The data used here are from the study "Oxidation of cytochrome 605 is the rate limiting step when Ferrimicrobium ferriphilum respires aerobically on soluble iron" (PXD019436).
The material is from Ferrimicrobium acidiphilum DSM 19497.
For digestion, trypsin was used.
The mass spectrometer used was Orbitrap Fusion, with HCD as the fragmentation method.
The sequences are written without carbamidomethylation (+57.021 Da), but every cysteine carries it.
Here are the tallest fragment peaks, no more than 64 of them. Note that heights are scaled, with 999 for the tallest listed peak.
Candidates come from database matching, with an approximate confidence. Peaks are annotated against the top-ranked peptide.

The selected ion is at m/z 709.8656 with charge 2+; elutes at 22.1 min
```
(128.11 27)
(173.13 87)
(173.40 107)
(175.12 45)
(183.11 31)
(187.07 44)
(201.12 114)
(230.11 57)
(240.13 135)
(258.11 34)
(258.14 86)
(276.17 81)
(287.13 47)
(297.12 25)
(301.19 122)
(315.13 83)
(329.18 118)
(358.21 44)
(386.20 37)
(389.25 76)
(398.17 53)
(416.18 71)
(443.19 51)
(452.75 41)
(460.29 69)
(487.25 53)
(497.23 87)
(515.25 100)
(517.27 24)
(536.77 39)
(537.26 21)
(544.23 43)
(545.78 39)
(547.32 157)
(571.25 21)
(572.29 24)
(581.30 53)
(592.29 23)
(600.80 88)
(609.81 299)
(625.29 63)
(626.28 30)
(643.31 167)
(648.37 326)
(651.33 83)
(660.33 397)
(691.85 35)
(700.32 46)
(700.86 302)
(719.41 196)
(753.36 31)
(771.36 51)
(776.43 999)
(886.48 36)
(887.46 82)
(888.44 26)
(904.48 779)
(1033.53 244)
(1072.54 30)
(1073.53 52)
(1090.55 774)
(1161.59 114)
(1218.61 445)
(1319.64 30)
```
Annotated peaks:
mz,ion
173.13,a2
175.12,y1
183.11,b2-H2O
187.07,GE internal
201.12,b2
230.11,TGA internal
240.13,b3-H2O
258.11,EQ internal
258.14,b3
276.17,y2
287.13,TGAG internal
297.12,GEQ-H2O internal
301.19,a4
315.13,GEQ internal
329.18,b4
358.21,a5
386.20,b5
389.25,y3
452.75,y9++
460.29,y4
487.25,a6
497.23,b6-H2O
515.25,b6
517.27,y10++
536.77,y11-H2O++
537.26,y11-NH3++
545.78,y11++
547.32,y5
572.29,y12-H2O++
581.30,y12++
600.80,y13-H2O++
609.81,y13++
625.29,b7-H2O
626.28,b7-NH3
643.31,b7
648.37,y6
651.33,y14-H2O++
660.33,y14++
700.32,b8
700.86,parent-H2O++
719.41,y7
753.36,b9-H2O
771.36,b9
776.43,y8
886.48,y9-H2O
887.46,y9-NH3
904.48,y9
1033.53,y10
1072.54,y11-H2O
1073.53,y11-NH3
1090.55,y11
1161.59,y12
1218.61,y13
1319.64,y14
Leading candidate: VTGAGEQGATSALTR
Probability correct: 99%
Alternatives: none
Calculated monoisotopic mass: 1417.7161 Da; Explained intensity: 94%; Backbone bonds with an ion: 14 of 14; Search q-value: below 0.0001; Protein's organism: Ferrimicrobium acidiphilum; Residues the ladder does not order: none